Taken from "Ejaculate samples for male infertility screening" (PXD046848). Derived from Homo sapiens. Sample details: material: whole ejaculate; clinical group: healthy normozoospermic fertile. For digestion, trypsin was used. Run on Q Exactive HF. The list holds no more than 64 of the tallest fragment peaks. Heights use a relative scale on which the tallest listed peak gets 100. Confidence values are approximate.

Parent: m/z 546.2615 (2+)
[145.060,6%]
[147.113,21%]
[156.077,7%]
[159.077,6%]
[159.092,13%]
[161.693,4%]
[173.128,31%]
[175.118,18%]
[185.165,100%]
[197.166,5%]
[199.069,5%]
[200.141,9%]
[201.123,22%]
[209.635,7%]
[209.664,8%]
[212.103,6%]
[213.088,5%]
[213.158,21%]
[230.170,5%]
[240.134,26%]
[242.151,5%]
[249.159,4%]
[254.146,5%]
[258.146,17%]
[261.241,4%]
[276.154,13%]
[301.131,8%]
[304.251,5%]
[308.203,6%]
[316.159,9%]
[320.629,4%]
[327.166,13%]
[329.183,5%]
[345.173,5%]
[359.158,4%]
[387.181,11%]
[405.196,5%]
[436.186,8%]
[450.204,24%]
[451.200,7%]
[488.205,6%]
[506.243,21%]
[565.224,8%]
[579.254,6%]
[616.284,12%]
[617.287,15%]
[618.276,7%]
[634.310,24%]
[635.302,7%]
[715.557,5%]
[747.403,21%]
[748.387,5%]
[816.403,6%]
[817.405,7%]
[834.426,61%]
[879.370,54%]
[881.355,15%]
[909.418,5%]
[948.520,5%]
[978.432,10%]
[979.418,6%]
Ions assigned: 147.113 (y_1 +K), 276.154 (y_2 +E), 450.204 (y_3 +C(pam)), 579.254 (y_4 +E), 879.370 (y_7 +GGW), 978.432 (y_8 +V), 213.158 (b_2 +IV), 258.146 (y_2-H2O), 185.165 (a_2), 301.131 (internal GGW), 159.092 (imm(W))
Peptide: IVGGWEC(pam)EK, high, 90%
Formula: C48H74N12O15S | Theoretical neutral mass: 1090.5117 Da | Intensity explained: 36% | Bonds covered: 6 of 8 | Measured neutral mass: 1090.508 Da | Order taken from the database: G3-W5